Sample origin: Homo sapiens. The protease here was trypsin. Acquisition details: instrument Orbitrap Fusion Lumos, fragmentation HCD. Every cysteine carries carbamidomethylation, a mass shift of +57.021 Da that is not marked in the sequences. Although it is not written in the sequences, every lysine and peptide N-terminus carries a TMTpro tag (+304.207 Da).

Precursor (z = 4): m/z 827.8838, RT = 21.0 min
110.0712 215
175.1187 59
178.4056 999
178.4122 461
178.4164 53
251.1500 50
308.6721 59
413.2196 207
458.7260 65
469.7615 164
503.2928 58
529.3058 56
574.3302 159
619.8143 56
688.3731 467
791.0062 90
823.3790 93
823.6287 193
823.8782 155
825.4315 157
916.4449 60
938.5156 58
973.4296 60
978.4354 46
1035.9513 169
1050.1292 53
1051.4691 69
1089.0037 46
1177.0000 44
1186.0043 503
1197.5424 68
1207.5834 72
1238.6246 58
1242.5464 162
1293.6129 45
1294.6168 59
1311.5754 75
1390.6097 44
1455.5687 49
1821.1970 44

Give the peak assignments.
y1 +R: 175.1187
y4 +TNL: 503.2928
y5 +A: 574.3302
y6 +N: 688.3731
y7 +H: 825.4315
y7^2+: 413.2196
y8 +L: 938.5156
y8^2+: 469.7615
y12: 1238.6246
y12^2+: 619.8143
y19^2+: 1089.0037
y23^2+: 1311.5754
y25^2+ +SA: 1390.6097
b2 +SH: 529.3058
b3^2+ +S: 308.6721
b6 +AND: 916.4449
b6^2+: 458.7260
b14^2+: 978.4354
b15^2+ +D: 1035.9513
b19^2+: 1186.0043
b19^3+: 791.0062
b20^2+ +L: 1242.5464
b19-18^2+: 1177.0000
p-18^4+: 823.3790
p-17^4+: 823.6287
int LH: 251.1500
immonium H: 110.0712
p-17^4+ iso1: 823.8782

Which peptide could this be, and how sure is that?
SHSANDSEEFFREDDGGADLHNATNLR
ID confidence: 99%

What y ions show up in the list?
y1, y4, y5, y6, y7, y8, y12, y19, y23 and y25.

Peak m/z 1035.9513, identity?
The ion b15^2+ gives the peak at m/z 1035.9513; it corresponds to the first 15 residues (SHSANDSEEFFREDD), charge 2+.

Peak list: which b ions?
b2, b3, b6, b14, b15, b19 and b20.